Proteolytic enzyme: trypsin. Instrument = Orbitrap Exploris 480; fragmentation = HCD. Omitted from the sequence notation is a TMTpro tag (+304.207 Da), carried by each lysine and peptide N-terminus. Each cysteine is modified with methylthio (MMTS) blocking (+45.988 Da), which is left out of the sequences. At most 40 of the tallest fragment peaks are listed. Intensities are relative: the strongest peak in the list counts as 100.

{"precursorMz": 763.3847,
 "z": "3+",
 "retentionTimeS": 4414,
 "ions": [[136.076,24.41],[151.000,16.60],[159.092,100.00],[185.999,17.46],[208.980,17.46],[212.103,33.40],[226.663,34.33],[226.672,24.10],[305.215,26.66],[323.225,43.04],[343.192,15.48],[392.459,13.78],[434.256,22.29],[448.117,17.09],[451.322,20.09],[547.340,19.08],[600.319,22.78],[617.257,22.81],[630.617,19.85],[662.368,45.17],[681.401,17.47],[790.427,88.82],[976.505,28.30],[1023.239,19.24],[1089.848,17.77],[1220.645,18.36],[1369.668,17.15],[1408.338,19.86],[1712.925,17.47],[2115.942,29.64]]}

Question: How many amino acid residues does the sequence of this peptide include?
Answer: Residues: 13.

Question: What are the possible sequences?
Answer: ELDQWVEQLNECK
Confidence in the match: very strong, 99%

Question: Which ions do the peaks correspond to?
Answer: y1 (451.32), y2 (600.32), b1 (434.26), b2 (547.34), b3 (662.37), b4 (790.43), b5 (976.51), immonium W (159.09), cleaved tag (305.22)

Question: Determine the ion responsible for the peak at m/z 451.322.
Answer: Assignment for m/z 451.322: y1, i.e. the last residue (K), charge 1+.

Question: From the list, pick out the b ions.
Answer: b1, b2, b3, b4 and b5.

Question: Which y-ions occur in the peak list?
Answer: y1 and y2.